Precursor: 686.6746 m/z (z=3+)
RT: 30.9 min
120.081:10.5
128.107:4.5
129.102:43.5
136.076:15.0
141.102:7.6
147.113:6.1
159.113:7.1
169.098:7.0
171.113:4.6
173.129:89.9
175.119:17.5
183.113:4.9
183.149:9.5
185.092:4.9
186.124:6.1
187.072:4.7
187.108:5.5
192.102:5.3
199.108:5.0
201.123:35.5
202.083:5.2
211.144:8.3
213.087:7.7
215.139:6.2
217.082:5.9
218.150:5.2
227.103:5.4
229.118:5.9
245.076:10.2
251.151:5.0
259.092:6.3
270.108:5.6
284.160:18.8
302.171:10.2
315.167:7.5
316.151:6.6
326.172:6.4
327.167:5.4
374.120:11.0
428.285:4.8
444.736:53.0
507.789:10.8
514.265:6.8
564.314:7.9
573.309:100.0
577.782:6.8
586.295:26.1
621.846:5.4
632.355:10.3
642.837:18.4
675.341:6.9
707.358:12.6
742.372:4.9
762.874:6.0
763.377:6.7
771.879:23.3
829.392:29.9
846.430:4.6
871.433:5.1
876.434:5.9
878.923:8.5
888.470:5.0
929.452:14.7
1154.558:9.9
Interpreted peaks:
  141.102 int PA-CO
  169.098 int PA
  171.113 int GL
  173.129 a2
  175.119 y1
  183.113 b2-H2O
  183.149 int LP-CO
  187.072 int AD
  201.123 b2
  202.083 int GSG
  211.144 int LP
  215.139 int IT
  217.082 int DE-CO
  245.076 int DE
  259.092 int EE
  284.160 b3-H2O
  302.171 b3
  315.167 int GLGS
  316.151 int TVD
  374.120 int DEE
  444.736 y9++
  577.782 y12-NH3++
  586.295 y12++
  642.837 y13++
  675.341 y7
  707.358 y14++
  762.874 y15-H2O++
  763.377 y15-H2O++ 13C
  771.879 y15++
  829.392 y16++
  871.433 y9-NH3
  878.923 y17++
  888.470 y9
  929.452 y18++
  1154.558 y12-NH3
Peptide matches:
1. SITVDEELPADGRGLGSGER - high, 99%
Monoisotopic mass: 2057.0025 Da; Error: -0.3 ppm; Intensity explained: 61%; Bond coverage: 10 of 19; Cleavage: one end was not made by the enzyme; Residues the ladder does not order: S1-I2, P9-D11, G12-R13, G14-E19

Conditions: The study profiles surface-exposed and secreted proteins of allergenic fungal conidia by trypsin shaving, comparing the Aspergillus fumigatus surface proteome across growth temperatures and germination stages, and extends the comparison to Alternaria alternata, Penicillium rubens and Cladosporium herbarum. Sample details: organism: Alternaria alternata; material: resting conidia. The proteins were cleaved with trypsin. The experiment used Q Exactive as its mass spectrometer.